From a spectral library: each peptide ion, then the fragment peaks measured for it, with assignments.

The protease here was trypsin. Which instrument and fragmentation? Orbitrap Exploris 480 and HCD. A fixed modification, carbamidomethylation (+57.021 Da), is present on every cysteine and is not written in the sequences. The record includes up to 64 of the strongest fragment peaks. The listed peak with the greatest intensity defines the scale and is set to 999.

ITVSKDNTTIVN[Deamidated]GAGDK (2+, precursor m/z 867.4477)
• 111.0437 — 88
• 126.0547 — 395
• 129.1021 — 249 y1-18
• 138.0546 — 999
• 144.0651 — 176
• 147.1124 — 120 y1
• 167.0336 — 123
• 168.0653 — 464
• 186.0757 — 523
• 197.0445 — 81
• 197.1275 — 132 b2-18
• 204.0863 — 989
• 215.1387 — 175 b2
• 216.1335 — 198 int(SK)
• 232.1106 — 147
• 250.0920 — 112
• 274.0923 — 405
• 292.1021 — 336
• 296.1958 — 180 b3-18
• 319.1606 — 93 y3
• 345.1399 — 117
• 390.1956 — 92 y4
• 401.2379 — 78 b4
• 420.1486 — 108
• 430.2314 — 104 b8^2
• 440.2146 — 88
• 447.2193 — 534 y5
• 458.2255 — 135
• 562.2462 — 867 y6
• 644.3622 — 133 b6
• 651.8477 — 546
• 661.3130 — 356 y7
• 667.3325 — 156 y13^2
• 679.8613 — 195
• 710.8482 — 326 y14^2
• 737.3011 — 154
• 760.3815 — 372 y15^2
• 774.3983 — 137 y8
• 782.3099 — 136
• 803.4138 — 95
• 810.9047 — 274 y16^2
• 820.8887 — 155
• 845.4700 — 371
• 848.9038 — 127
• 849.4188 — 160
• 858.4457 — 450 precursor-18^2
• 875.4459 — 161 y9
• 958.5401 — 77
• 976.4890 — 134 y10
• 1073.5734 — 138 b10
• 1090.5328 — 175 y11
• 1154.6407 — 74 b11-18
• 1172.6516 — 212 b11
• 1183.5638 — 82
• 1205.5634 — 445 y12
• 1287.6770 — 175 b12
• 1302.6859 — 696
• 1333.6610 — 130 y13
• 1345.6206 — 77
• 1420.6868 — 206 y14
• 1473.5896 — 92
• 1505.6948 — 77
• 1519.7559 — 82 y15
• 1640.7714 — 251
Posterior probability: 0.99

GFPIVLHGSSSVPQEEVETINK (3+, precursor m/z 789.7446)
• 115.0864 — 67
• 120.0807 — 378 Imm-F
• 129.1021 — 567 y1-18
• 130.0862 — 75 y1-17
• 136.0752 — 88
• 147.1125 — 188 y1
• 173.1281 — 70
• 175.1189 — 128
• 177.1020 — 223 a2
• 201.1230 — 111
• 205.0967 — 68 b2
• 219.1131 — 189
• 226.1181 — 233 int(PQ)
• 242.1860 — 112
• 260.1957 — 117
• 261.1552 — 139 y2
• 276.1325 — 124
• 286.1384 — 88
• 355.1613 — 105 int(PQE)
• 375.2357 — 96
• 430.7332 — 140
• 475.2840 — 121 y4
• 571.3573 — 168
• 575.3204 — 119
• 585.2896 — 190 y10-17^2
• 593.8005 — 999 y10^2
• 604.3293 — 110 y5
• 611.7901 — 101
• 623.2870 — 73
• 625.3232 — 227
• 659.3829 — 96
• 661.3280 — 112
• 681.8657 — 230
• 703.4030 — 100 y6
• 705.8272 — 125
• 717.3827 — 101
• 731.3901 — 73
• 772.3904 — 116
• 773.3835 — 74
• 780.4083 — 83
• 781.9003 — 171
• 832.4396 — 131 y7
• 859.4506 — 129
• 917.4489 — 167
• 959.5313 — 112
• 961.4850 — 268 y8
• 977.5331 — 158
• 984.9457 — 106
• 1006.5205 — 174
• 1046.5303 — 71
• 1064.5082 — 303
• 1065.5557 — 81
• 1071.5292 — 92 y9-18
• 1082.0785 — 109
• 1082.5621 — 193 b11
• 1089.5466 — 101 y9
• 1121.5464 — 493
• 1135.5312 — 319
• 1163.6204 — 257 b12-18
• 1181.6279 — 309 b12
• 1186.5942 — 489 y10
• 1222.5789 — 85
• 1249.6396 — 171
• 1321.6436 — 129
Posterior probability: 0.99